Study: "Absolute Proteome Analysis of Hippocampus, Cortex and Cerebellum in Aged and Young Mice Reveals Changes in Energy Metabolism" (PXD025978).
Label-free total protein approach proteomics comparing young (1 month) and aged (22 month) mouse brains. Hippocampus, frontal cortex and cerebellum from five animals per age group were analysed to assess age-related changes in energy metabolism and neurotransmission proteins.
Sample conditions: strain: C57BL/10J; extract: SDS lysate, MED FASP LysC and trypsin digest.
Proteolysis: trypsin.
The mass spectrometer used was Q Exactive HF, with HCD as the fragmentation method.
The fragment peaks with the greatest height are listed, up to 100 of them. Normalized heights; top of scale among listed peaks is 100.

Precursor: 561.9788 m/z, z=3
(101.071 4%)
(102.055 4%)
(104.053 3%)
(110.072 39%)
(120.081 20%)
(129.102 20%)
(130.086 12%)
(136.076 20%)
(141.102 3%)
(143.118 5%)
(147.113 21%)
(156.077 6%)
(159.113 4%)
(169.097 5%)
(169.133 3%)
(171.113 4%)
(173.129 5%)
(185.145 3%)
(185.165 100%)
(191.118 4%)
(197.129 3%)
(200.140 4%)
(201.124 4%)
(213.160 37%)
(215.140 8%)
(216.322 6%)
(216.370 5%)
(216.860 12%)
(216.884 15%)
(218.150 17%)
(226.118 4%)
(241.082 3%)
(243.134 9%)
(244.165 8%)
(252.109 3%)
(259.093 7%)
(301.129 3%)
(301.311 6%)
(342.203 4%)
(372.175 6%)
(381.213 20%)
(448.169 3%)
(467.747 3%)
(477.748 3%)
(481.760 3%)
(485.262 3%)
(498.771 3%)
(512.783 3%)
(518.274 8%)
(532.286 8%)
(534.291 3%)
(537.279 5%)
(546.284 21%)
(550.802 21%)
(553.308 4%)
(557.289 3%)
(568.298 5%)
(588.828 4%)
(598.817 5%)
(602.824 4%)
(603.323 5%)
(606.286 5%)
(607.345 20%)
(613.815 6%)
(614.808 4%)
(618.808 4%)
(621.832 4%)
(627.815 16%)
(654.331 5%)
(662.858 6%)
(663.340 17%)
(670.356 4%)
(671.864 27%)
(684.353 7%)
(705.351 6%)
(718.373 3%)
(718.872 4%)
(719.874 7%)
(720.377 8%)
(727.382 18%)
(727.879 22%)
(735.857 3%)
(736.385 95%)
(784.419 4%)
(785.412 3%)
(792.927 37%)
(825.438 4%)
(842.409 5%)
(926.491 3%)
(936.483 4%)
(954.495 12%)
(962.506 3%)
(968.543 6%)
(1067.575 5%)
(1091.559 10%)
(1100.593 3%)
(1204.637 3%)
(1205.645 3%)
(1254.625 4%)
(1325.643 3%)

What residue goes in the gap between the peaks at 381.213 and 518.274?
The gap equals 137.061 and corresponds to histidine (H), which has a residue mass of 137.059.

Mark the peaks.
* 185.165 = a2
* 736.385 = y12^2
* 110.072 = imm. H
* 792.927 = y13^2
* 213.160 = b2
* 671.864 = y11^2
* 727.879 = y12-NH3^2
* 550.802 = y9^2
* 147.113 = y1
* 607.345 = y10^2
* 136.076 = imm. Y
* 381.213 = y3
* 129.102 = y1-H2O
* 727.382 = y12-H2O^2
* 218.150 = y2
* 130.086 = y1-NH3
* 243.134 = internal LE
* 215.140 = internal LE-CO
* 518.274 = y4
* 259.093 = internal EE
* 662.858 = y11-H2O^2
* 372.175 = internal LEE
* 143.118 = internal LG-CO
* 784.419 = y13-NH3^2
* 102.055 = imm. E
* 200.140 = y2-H2O
* 342.203 = b3
* 171.113 = internal LG
* 201.124 = y2-NH3
* 101.071 = imm. Q
* 1100.593 = y9
* 301.129 = internal HY
* 241.082 = internal EE-H2O
* 485.262 = internal LEEL

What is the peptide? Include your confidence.
VLEELGQRLQHYAK
Confidence in the match: 99%

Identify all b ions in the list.
b2 and b3.

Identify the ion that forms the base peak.
It is a2 at m/z 185.165: the first 2 residues (VL), charge 1+, minus CO.

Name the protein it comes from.
Heat shock protein 105 kDa (Hsph1, Q61699), residues 716 to 729.

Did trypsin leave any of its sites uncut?
It contains 1, located after R8.